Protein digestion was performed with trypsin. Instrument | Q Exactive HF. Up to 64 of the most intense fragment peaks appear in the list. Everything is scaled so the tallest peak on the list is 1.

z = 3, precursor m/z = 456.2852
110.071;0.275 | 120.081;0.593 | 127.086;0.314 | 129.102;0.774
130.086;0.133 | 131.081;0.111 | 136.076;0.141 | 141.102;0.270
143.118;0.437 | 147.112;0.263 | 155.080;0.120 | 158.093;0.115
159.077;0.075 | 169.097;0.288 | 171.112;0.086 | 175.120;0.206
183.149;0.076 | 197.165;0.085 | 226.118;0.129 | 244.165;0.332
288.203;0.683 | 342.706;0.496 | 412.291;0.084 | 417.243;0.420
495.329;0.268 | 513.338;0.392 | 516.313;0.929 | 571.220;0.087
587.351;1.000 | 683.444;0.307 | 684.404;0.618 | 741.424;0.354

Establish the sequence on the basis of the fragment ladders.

The precursor at m/z 456.2852 with charge 3+ has a neutral mass of 1365.834 Da.

y series read C-terminus first; origin at water plus a proton (19.018):
y1 175.120: +156.102 = R
y2 288.203: +113.083 = L/I
y3 417.243: +129.040 = E
y4 516.313: +99.070 = V
y5 587.351: +71.038 = A
y6 684.404: +97.053 = P
y7 741.424: +57.020 = G
Subtract the last y ion from the whole peptide (MH+): 625.42 = a gap that this step does not resolve

b ladder (N-terminus first), start = proton (1.007):
b 412.291: +411.284 = a gap that this step does not resolve
b 513.338: +101.047 = T
b 683.444: +170.106 = a mass that would fit A + V, or G + L/I

Across the two ladders, b 513.338 to the complement of y 741.424: 113.09 = L/I

These singly charged ions give only part of the sequence: <411.284>TLGPAVELR. Any L could be I.

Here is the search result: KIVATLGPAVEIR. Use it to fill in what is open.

411.284 Da is KIVA, whose residues add up to 411.285.
Calculated mass 1365.834 Da; observed 1365.834 Da.

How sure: near certain
Marked peaks:
175.120	y1
288.203	y2
417.243	y3
516.313	y4
587.351	y5
684.404	y6
342.706	y6++
741.424	y7
412.291	b4
513.338	b5
683.444	b7
158.093	y1-NH3
495.329	b5-H2O
127.086	internal GP-CO
141.102	internal PA-CO
143.118	internal VA-CO
155.080	internal GP
169.097	internal PA
171.112	internal VA
226.118	internal GPA